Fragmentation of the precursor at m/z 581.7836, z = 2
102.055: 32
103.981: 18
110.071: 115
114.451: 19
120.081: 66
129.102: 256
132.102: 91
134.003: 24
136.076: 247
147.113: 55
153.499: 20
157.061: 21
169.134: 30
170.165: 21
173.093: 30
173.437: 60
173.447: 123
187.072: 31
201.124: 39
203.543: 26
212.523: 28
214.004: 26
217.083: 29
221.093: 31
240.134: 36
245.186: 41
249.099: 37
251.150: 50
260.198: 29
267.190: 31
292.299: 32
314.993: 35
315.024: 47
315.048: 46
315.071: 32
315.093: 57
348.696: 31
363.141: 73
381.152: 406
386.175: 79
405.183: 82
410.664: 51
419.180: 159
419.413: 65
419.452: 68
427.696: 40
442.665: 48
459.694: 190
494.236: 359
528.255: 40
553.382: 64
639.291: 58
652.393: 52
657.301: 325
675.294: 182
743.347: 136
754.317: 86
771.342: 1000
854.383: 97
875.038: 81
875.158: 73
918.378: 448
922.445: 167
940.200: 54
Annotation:
132.102  y1 +I
245.186  y2 +I
381.152  b3 +NEH
494.236  b4 +L
657.301  b5 +Y
771.342  b6 +N
386.175  b6^2
918.378  b7 +M[Oxidation]
459.694  b7^2
363.141  b3-H2O
639.291  b5-H2O
754.317  b6-NH3
854.383  b7-CH4SO
743.347  a6
251.150  int HL
528.255  int HLYN
102.055  immonium E
110.071  immonium H
136.076  immonium Y
Top candidate: NEHLYNM[Oxidation]II
Certainty: near certain, 99%
Theoretical neutral mass: 1161.5488 Da
Share of listed intensity explained: 60%
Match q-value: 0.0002
Protein: Calpain small subunit 1 (CAPNS1, P04632)
Residues: 206-214

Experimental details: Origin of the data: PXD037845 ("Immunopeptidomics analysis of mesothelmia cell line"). The sample originates from Homo sapiens. Measurement was carried out with no protease digestion. Mass spectrometer: Orbitrap Fusion.